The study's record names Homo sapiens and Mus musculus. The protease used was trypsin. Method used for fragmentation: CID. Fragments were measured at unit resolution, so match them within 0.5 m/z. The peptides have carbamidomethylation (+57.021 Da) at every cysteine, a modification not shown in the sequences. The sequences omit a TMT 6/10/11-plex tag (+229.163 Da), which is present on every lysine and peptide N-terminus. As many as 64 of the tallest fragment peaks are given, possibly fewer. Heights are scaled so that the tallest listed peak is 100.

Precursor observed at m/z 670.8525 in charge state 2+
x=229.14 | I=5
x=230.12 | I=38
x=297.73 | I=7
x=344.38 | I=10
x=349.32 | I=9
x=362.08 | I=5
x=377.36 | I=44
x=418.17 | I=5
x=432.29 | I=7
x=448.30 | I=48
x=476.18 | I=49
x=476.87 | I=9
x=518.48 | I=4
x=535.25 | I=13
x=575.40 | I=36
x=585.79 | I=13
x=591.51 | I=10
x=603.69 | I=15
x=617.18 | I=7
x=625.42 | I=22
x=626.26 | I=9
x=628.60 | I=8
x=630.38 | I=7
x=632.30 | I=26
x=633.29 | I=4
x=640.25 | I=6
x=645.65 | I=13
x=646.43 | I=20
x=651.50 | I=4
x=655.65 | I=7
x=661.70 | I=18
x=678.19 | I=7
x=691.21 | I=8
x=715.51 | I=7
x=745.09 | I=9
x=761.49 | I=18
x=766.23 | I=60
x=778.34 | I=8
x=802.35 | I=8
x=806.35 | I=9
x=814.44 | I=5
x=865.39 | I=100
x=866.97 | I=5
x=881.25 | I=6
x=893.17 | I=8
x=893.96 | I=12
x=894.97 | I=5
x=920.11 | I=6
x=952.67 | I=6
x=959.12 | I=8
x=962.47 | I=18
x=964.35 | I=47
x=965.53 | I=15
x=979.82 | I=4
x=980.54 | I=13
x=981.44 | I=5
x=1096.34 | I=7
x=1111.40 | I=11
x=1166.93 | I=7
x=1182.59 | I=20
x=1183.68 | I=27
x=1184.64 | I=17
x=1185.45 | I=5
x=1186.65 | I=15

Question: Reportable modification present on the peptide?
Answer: None to report.

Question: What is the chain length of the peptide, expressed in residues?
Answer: Its length is 9 residues.

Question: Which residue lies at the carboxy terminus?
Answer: R (arginine).

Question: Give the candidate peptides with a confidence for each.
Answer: FVVACSSWR
Estimated confidence: 99%
Runners-up: n/a

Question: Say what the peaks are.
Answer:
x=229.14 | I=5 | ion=unassigned
x=230.12 | I=38 | ion=unassigned
x=297.73 | I=7 | ion=unassigned
x=344.38 | I=10 | ion=unassigned
x=349.32 | I=9 | ion=a1
x=362.08 | I=5 | ion=unassigned
x=377.36 | I=44 | ion=b1
x=418.17 | I=5 | ion=unassigned
x=432.29 | I=7 | ion=unassigned
x=448.30 | I=48 | ion=y3 or a2
x=476.18 | I=49 | ion=b2
x=476.87 | I=9 | ion=unassigned
x=518.48 | I=4 | ion=unassigned
x=535.25 | I=13 | ion=y4
x=575.40 | I=36 | ion=b3
x=585.79 | I=13 | ion=unassigned
x=591.51 | I=10 | ion=unassigned
x=603.69 | I=15 | ion=unassigned
x=617.18 | I=7 | ion=unassigned
x=625.42 | I=22 | ion=unassigned
x=626.26 | I=9 | ion=unassigned
x=628.60 | I=8 | ion=b4-H2O
x=630.38 | I=7 | ion=unassigned
x=632.30 | I=26 | ion=unassigned
x=633.29 | I=4 | ion=unassigned
x=640.25 | I=6 | ion=unassigned
x=645.65 | I=13 | ion=unassigned
x=646.43 | I=20 | ion=b4
x=651.50 | I=4 | ion=unassigned
x=655.65 | I=7 | ion=unassigned
x=661.70 | I=18 | ion=prec-H2O^2+
x=678.19 | I=7 | ion=y5-NH3
x=691.21 | I=8 | ion=unassigned
x=715.51 | I=7 | ion=unassigned
x=745.09 | I=9 | ion=unassigned
x=761.49 | I=18 | ion=unassigned
x=766.23 | I=60 | ion=y6
x=778.34 | I=8 | ion=unassigned
x=802.35 | I=8 | ion=unassigned
x=806.35 | I=9 | ion=b5
x=814.44 | I=5 | ion=unassigned
x=865.39 | I=100 | ion=y7
x=866.97 | I=5 | ion=unassigned
x=881.25 | I=6 | ion=unassigned
x=893.17 | I=8 | ion=unassigned
x=893.96 | I=12 | ion=unassigned
x=894.97 | I=5 | ion=unassigned
x=920.11 | I=6 | ion=unassigned
x=952.67 | I=6 | ion=unassigned
x=959.12 | I=8 | ion=unassigned
x=962.47 | I=18 | ion=b7-H2O
x=964.35 | I=47 | ion=y8
x=965.53 | I=15 | ion=y8 13C
x=979.82 | I=4 | ion=unassigned
x=980.54 | I=13 | ion=b7
x=981.44 | I=5 | ion=b7 13C
x=1096.34 | I=7 | ion=unassigned
x=1111.40 | I=11 | ion=unassigned
x=1166.93 | I=7 | ion=unassigned
x=1182.59 | I=20 | ion=unassigned
x=1183.68 | I=27 | ion=unassigned
x=1184.64 | I=17 | ion=unassigned
x=1185.45 | I=5 | ion=unassigned
x=1186.65 | I=15 | ion=unassigned

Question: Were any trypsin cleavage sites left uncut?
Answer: None.

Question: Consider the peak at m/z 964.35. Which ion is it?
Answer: It is y8 at m/z 964.35: the last 8 residues (VVACSSWR), charge 1+.